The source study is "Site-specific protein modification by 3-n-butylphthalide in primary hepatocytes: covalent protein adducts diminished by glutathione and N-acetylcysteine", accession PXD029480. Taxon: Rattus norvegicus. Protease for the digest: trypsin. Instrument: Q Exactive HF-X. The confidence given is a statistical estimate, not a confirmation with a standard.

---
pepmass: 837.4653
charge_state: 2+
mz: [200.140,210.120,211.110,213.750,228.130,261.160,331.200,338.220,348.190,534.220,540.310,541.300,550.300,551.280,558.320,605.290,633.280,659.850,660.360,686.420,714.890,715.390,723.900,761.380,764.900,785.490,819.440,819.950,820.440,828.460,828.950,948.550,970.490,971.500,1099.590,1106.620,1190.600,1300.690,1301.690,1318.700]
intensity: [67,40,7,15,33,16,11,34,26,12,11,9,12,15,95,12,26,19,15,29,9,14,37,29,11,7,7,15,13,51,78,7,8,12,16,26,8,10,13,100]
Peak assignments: 200.14 is a2, 210.12 is b2-H2O, 211.11 is b2-NH3, 228.13 is b2, 261.16 is y2, 338.22 is b3-H2O, 348.19 is y3, 534.22 is int. PDGTY, 540.31 is y5-H2O, 541.30 is y5-NH3, 550.30 is b5-H2O, 551.28 is b5-NH3, 558.32 is y5, 659.85 is y12++, 686.42 is y6, 714.89 is y13-H2O++, 715.39 is y13-NH3++, 723.90 is y13++, 785.49 is y7, 828.46 is p-H2O++, 828.95 is p-NH3++, 948.55 is y8, 970.49 is b9-H2O, 971.50 is b9-NH3, 1099.59 is b10-NH3, 1106.62 is y10, 1300.69 is y12-H2O, 1301.69 is y12-NH3, 1318.70 is y12
Interpretation: QVKPDGTYVKPLSNK (very strong)
Elemental formula: C75H124N20O23 | Precursor error: +0.7 ppm | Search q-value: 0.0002 | From protein: Peroxisomal acyl-coenzyme A oxidase 1 (Acox1, P07872) | Measured neutral mass: 1672.916 Da | Cleavage: one end was not made by the enzyme | Stretches of unproven order: Q1-V2, P4-D5, G6-T7, P11-L12, N14-K15